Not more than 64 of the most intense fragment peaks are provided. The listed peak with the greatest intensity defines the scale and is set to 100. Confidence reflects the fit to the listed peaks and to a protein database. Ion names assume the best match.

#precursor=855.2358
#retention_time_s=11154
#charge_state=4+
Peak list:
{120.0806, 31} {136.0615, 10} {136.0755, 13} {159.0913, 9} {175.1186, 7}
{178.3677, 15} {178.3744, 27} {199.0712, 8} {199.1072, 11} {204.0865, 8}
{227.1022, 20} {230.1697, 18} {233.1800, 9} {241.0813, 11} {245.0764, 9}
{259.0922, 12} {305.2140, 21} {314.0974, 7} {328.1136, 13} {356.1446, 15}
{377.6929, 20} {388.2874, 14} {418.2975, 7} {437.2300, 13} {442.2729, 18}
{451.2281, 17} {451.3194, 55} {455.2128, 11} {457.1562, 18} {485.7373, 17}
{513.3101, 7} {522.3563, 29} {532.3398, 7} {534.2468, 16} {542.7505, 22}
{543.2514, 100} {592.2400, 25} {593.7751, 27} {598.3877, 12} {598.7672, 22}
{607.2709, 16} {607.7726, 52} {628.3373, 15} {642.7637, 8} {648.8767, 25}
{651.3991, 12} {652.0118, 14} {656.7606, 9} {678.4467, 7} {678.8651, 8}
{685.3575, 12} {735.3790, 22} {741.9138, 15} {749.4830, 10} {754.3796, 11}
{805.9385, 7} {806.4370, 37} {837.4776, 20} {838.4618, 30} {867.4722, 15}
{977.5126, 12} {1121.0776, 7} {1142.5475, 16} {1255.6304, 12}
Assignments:
ion	m/z
y(1) +K[+304.2071]	451.32
y(3) +NI	678.45
y(4) +A	749.48
b(6)++	648.88
b(7)++ +W	741.91
b(8)++ +E	806.44
b(11)++ +VNE	977.51
b(14)-H2O++	1121.08
Imm-F	120.08
Imm-W	159.09
intact tag	305.21
Hits:
1) [+304.2071]-K[+304.2071]EDIAMWEVNEAFSVVVLANIK[+304.2071]	90%
Chemical formula: C138[13C]21H256N30[15N]6O43S | Precursor mass error: -1.7 ppm | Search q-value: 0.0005 | Source protein: Acetyl-CoA acetyltransferase, mitochondrial (Acat1, Q8QZT1)

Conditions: The sample comes from Mus musculus. The sample: material: pancreas tissue; extract: phosphopeptide enrichment (Fe-NTA). Digestion enzyme: trypsin. Mass spectrometer: Orbitrap Fusion Lumos. Fragmentation method: HCD.